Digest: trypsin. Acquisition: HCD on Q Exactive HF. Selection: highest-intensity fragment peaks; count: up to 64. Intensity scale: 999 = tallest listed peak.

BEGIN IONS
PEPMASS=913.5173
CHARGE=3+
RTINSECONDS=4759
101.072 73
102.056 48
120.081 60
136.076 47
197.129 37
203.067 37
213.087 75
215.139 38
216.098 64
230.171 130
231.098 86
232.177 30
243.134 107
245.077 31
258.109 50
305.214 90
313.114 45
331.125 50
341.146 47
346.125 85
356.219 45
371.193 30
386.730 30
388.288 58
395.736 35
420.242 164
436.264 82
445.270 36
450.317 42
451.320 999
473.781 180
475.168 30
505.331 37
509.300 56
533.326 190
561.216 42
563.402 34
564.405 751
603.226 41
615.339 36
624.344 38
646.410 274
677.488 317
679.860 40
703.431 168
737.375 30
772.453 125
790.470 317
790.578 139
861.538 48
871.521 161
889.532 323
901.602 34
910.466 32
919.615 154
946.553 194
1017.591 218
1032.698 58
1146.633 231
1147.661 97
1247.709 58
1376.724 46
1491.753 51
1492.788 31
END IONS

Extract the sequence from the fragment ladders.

The neutral mass is 2737.530 Da for the 3+ precursor at m/z 913.5173.

For the y series, read from the C-terminus and start from water plus a proton (19.018):
y1 451.320: +432.302 = K(+304.21)
y2 564.405: +113.085 = L/I
y3 677.488: +113.083 = L/I
y4 790.578: +113.090 = L/I
y5 919.615: +129.037 = E
y6 1032.698: +113.083 = L/I
Gap from the last y ion to MH+: 1705.84 = an unresolved gap

b ions: N-terminus first, starting mass one proton (1.007):
b1 420.242: +419.235 = D with the terminal +304.21
b2 533.326: +113.084 = L/I
b3 646.410: +113.084 = L/I
b4 703.431: +57.021 = G
b5 790.470: +87.039 = S
b6 889.532: +99.062 = V
b7 946.553: +57.021 = G
b8 1017.591: +71.038 = A
b9 1146.633: +129.042 = E
b11 1376.724: +230.091 = a gap, perhaps E + T, or M + V
b12 1491.753: +115.029 = D

Between the cleavages of b 1491.753 and y 1032.698, by the precursor mass: 215.09 = a gap, perhaps N + T, or Q + S

Together the steps give [+304.2071]-DLLGSVGAE(230.091 Da)D(215.09 Da)LELLLK[+304.2071], with each open stretch written as its mass. Any L could be I.

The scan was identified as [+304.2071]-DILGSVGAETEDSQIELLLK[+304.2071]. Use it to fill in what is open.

Gap 230.091 -> TE (230.090)
Gap 215.09 -> SQ (215.091)
Whole peptide: calculated 2737.525 Da, measured 2737.530.

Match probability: 99%
Peak identities:
immonium Q	101.07
immonium E	102.06
int. DS	203.07
int. ET-H2O	213.09
int. IE-CO	215.14
int. SQ	216.10
int. ET	231.10
int. IE	243.13
int. ED	245.08
int. GAE	258.11
cleaved tag	305.21
int. DSQ-H2O	313.11
int. DSQ	331.13
int. TED	346.13
int. IEL	356.22
int. QIE	371.19
b1	420.24
y1	451.32
int. ETED	475.17
a2	505.33
b2	533.33
y2	564.41
b3	646.41
y3	677.49
b4	703.43
b5-H2O	772.45
b5	790.47
y4	790.58
a6	861.54
b6-H2O	871.52
b6	889.53
y5-H2O	901.60
y5	919.62
b7	946.55
b8	1017.59
y6	1032.70
b9	1146.63
b11	1376.72
b12	1491.75